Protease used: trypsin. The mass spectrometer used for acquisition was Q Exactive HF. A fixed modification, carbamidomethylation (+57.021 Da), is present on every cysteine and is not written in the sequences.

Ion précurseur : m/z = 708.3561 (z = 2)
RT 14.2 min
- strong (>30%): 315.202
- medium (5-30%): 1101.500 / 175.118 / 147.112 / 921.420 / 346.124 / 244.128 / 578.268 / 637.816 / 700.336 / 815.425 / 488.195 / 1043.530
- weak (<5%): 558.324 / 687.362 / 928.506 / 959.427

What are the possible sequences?
AATEDIQEKDPAK
Certainty: 99%

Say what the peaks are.
147.11 y1 | 244.13 b3 | 315.20 y3 | 346.12 int(TED) | 488.20 b5 | 558.32 y5 | 687.36 y6 | 815.43 y7 | 928.51 y8 | 1043.53 y9 | 1101.50 b10